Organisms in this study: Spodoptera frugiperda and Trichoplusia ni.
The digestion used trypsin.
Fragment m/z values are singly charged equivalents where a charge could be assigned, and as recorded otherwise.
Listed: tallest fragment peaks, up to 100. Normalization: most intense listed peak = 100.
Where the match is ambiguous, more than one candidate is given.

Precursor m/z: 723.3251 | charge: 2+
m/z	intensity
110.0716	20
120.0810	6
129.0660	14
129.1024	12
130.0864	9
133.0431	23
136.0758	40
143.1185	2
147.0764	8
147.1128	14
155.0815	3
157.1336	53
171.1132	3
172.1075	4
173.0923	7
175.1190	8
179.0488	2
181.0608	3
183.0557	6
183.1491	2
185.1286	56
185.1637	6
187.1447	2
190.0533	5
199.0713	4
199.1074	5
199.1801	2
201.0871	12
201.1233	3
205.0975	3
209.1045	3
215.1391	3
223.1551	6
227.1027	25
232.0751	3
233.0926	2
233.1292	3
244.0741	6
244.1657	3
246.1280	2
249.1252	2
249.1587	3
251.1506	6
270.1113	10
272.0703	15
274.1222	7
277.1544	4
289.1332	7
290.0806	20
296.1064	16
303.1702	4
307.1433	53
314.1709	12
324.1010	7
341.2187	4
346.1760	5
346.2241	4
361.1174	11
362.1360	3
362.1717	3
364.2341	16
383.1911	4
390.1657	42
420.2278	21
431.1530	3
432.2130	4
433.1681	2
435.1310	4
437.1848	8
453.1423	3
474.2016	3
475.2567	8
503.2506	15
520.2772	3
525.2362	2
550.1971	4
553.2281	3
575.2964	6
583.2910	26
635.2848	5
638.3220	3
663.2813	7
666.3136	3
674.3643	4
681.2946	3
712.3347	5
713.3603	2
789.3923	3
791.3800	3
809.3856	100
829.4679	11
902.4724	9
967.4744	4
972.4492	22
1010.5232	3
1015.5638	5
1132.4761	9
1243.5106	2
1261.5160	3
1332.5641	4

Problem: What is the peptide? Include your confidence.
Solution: LAEC[+57.0215]YPEYLC[+57.0215]K
Chance of being right: 0.99
Other candidates: none found

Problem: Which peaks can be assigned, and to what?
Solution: y_1+ = 147.11; y_2+ = 307.14; y_3+ = 420.23; y_4+ = 583.29; y_5+ = 712.33; y_6+ = 809.39; y_7+ = 972.45; y_8+ = 1132.48; y_9+ = 1261.52; y_10+ = 1332.56; b_2+ = 185.13; b_3+ = 314.17; b_4+ = 474.20; y_1-H2O+ = 129.10; y_1-NH3+ = 130.09; y_2-H2O+ = 289.13; y_6-H2O+ = 791.38; y_9-H2O+ = 1243.51; a_2+ = 157.13; internal-AE-CO = 173.09; internal-PE-CO = 199.11; internal-AE = 201.09; internal-PE = 227.10; internal-LC[+57.0215]-CO = 246.13; internal-YL-CO = 249.16; internal-EC[+57.0215]-H2O = 272.07; internal-LC[+57.0215] = 274.12; internal-YL = 277.15; internal-EC[+57.0215] = 290.08; internal-C[+57.0215]Y-CO = 296.11; internal-C[+57.0215]Y = 324.10; internal-AEC[+57.0215] = 361.12; internal-YPE = 390.17; internal-EC[+57.0215]Y-H2O = 435.13; internal-YLC[+57.0215] = 437.18; internal-EC[+57.0215]Y = 453.14; internal-PEYL = 503.25; internal-EC[+57.0215]YP = 550.20; internal-YPEY = 553.23; internal-PEYLC[+57.0215] = 663.28; imm. C(cam) = 133.04; imm. Y = 136.08

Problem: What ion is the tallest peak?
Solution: Ion: y_6+. m/z: 809.3856. Corresponds to the last 6 residues (PEYLCK), charge 1+.

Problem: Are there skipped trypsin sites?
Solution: The peptide contains none.

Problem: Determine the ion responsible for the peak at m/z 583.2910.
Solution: It is y_4+ at m/z 583.2910: the last 4 residues (YLCK), charge 1+.

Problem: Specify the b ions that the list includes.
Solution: b2, b3 and b4.